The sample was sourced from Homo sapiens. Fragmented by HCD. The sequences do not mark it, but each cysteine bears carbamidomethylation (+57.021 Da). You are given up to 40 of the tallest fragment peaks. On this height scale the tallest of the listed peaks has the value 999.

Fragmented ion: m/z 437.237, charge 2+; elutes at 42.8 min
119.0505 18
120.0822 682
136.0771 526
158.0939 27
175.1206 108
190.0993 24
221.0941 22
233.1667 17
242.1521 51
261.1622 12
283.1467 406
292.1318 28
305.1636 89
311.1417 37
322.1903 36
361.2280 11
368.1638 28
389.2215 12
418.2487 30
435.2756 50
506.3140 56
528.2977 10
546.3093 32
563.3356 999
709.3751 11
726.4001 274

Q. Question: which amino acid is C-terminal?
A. Arginine, R.

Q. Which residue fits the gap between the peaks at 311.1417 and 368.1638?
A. The gap equals 57.0221 and corresponds to glycine (G), which has a residue mass of 57.0215.

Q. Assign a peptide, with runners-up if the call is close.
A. FYGALFR - 99%

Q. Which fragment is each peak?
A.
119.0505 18 unassigned
120.0822 682 immonium F
136.0771 526 immonium Y
158.0939 27 y1-NH3
175.1206 108 y1
190.0993 24 unassigned
221.0941 22 int. YG
233.1667 17 int. LF-CO
242.1521 51 int. GAL
261.1622 12 int. LF
283.1467 406 a2
292.1318 28 int. YGA
305.1636 89 y2-NH3
311.1417 37 b2
322.1903 36 y2
361.2280 11 unassigned
368.1638 28 b3
389.2215 12 int. GALF
418.2487 30 y3-NH3
435.2756 50 y3
506.3140 56 y4
528.2977 10 unassigned
546.3093 32 y5-NH3
563.3356 999 y5
709.3751 11 y6-NH3
726.4001 274 y6

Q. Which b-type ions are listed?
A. b2 and b3.

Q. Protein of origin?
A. Dual specificity mitogen-activated protein kinase kinase 4 (MAP2K4, P45985), residues 164 to 170; number of other genes with the same peptide: 2.

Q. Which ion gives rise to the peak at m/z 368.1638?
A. The signal at m/z 368.1638 corresponds to b3, namely the first 3 residues (FYG), charge 1+.

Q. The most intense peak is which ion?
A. Assignment for m/z 563.3356: y5, i.e. the last 5 residues (GALFR), charge 1+.